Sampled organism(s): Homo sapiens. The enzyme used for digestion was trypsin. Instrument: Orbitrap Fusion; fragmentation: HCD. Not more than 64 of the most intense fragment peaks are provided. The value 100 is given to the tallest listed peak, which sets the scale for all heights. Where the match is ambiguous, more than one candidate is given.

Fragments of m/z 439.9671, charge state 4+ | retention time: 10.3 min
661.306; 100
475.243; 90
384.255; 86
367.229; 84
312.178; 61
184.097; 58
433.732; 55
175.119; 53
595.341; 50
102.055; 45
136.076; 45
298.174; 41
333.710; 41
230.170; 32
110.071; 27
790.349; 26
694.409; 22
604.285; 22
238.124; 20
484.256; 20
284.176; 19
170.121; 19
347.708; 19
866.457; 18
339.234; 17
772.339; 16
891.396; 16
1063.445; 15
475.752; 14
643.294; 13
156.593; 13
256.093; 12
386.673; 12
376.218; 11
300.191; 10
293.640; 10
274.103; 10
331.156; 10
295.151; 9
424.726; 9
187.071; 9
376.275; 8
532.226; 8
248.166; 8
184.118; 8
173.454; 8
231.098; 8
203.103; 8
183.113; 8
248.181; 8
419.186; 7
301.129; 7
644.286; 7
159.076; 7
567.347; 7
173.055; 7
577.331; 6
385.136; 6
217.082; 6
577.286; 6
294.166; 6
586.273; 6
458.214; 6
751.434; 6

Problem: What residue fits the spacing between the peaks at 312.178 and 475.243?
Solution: The gap equals 163.065 and corresponds to tyrosine (Y), which has a residue mass of 163.063.

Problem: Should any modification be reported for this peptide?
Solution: Yes, this peptide carries a TMT 6/10/11-plex tag on the N-terminus and succinylation on K2.

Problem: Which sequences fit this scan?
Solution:
- (tmt)-HK(succ)VGDTEGEYHR: probable, 90%

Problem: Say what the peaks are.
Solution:
102.055: E immonium
110.071: H immonium
136.076: Y immonium
156.593: y2 2+
159.076: internal EG-CO
173.055: internal GD
175.119: y1
184.118: b1 2+
187.071: internal EG
203.103: internal TE-CO
217.082: internal DT
230.170: whole tag
231.098: internal TE
238.124: y3 2+
256.093: internal GDT-H2O
274.103: internal GDT
293.640: y4-H2O 2+
294.166: y2-H2O
295.151: y2-NH3
298.174: b2 2+
301.129: internal YH
312.178: y2
331.156: y5 2+
339.234: a1
347.708: b3 2+
367.229: b1
376.218: b4 2+
386.673: y6-H2O 2+
424.726: b5-H2O 2+
433.732: b5 2+
458.214: y3-NH3
475.243: y3
484.256: b6 2+
532.226: y9 2+
567.347: a2
577.286: b8 2+
577.331: b2-H2O
586.273: y4-H2O
595.341: b2
604.285: y4
643.294: y5-H2O
661.306: y5
694.409: b3
751.434: b4
772.339: y6-H2O
790.349: y6
866.457: b5
891.396: y7
1063.445: y9

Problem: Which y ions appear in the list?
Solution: y1, y2, y3, y4, y5, y6, y7 and y9.

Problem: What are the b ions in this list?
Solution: b1, b2, b3, b4, b5, b6 and b8.